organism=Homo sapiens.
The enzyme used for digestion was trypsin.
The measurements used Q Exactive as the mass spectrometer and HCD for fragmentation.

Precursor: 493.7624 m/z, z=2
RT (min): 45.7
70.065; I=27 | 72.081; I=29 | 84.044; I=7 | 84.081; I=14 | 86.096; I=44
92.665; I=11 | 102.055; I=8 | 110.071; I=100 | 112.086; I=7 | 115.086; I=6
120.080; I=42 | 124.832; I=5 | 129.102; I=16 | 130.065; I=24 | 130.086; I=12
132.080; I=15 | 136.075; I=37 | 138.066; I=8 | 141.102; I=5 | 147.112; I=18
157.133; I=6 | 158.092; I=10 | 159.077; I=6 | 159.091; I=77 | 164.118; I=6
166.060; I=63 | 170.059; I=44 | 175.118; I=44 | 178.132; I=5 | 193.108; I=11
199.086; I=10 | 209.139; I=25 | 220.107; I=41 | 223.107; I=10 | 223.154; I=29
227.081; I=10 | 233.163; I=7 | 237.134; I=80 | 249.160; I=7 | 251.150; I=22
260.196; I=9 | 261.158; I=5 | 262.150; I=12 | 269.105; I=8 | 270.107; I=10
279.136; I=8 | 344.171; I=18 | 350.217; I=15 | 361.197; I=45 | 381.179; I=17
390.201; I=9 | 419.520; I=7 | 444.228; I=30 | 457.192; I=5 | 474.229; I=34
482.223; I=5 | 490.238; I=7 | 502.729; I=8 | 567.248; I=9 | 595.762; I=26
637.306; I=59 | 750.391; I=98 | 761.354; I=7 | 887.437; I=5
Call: VHLFEWR (99%)
PTMs: none; Molecular formula: C48H67N13O10; Calculated mass: 985.5134 Da; Precursor mass error: -3.2 ppm; Backbone bonds with an ion: 6 of 6; Order not fixed by the main ion series: none
Ions assigned:
- Imm-V, 72.081
- Imm-E-H2O, 84.044
- Imm-L/I, 86.096
- Imm-E, 102.055
- Imm-H, 110.071
- Imm-R-NH3, 112.086
- Imm-F, 120.080
- y1-NH3+, 158.092
- Imm-W, 159.091
- y1+, 175.118
- a2+, 209.139
- int(HL-CO), 223.154
- int(LF-CO), 233.163
- b2+, 237.134
- int(HL), 251.150
- int(LF), 261.158
- y2-NH3+, 344.171
- b3+, 350.217
- y2+, 361.197
- int(LFE), 390.201
- y6++, 444.228
- y3+, 490.238
- y4+, 637.306
- y5+, 750.391